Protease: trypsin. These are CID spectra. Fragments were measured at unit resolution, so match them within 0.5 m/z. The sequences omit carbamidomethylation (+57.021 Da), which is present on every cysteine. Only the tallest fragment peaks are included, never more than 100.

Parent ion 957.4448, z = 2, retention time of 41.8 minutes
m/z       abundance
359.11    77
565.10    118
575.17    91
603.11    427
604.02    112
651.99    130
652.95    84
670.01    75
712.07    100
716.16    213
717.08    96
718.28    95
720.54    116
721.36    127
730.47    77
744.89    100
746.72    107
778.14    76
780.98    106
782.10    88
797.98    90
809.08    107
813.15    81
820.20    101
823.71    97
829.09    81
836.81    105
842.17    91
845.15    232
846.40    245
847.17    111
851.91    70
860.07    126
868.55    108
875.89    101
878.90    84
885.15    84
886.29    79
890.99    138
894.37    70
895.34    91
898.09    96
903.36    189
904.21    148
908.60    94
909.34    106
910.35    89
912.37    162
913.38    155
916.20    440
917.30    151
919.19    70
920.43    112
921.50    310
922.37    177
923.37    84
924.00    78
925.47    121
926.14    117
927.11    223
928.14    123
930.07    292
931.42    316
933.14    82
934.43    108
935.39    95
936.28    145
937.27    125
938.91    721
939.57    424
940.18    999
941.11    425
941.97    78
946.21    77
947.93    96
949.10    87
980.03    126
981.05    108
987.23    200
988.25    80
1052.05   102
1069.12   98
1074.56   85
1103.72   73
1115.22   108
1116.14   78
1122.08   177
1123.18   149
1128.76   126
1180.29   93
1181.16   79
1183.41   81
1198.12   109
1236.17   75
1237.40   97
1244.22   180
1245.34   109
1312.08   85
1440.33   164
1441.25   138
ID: EQTDPVEQAAEINQADR (confidence 99%)
Mods: none; Molecular formula: C77H124N24O33; Calculated monoisotopic mass: 1912.8763 Da; Error: -0.6 ppm; Share of listed intensity explained: 25%; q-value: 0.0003; Measured neutral mass: 1912.875 Da; Order not fixed by the main ion series: E1-T3, P5-V6, N13-R17
Fragment annotation:
| m/z | ion |
|---|---|
| 359.11 | b3 |
| 603.11 | y5 |
| 604.02 | y5 iso1 |
| 651.99 | b6-H2O |
| 670.01 | b6 |
| 716.16 | y6 |
| 717.08 | y6 iso1 |
| 778.14 | y14²⁺ |
| 845.15 | y7 |
| 916.20 | y8 |
| 917.30 | y8 iso1 |
| 927.11 | b8 |
| 928.14 | b8 iso1 |
| 987.23 | y9 |
| 988.25 | y9 iso1 |
| 1115.22 | y10 |
| 1116.14 | y10 iso1 |
| 1180.29 | b11-H2O |
| 1181.16 | b11-H2O iso1 |
| 1244.22 | y11 |
| 1245.34 | y11 iso1 |
| 1440.33 | y13 |
| 1441.25 | y13 iso1 |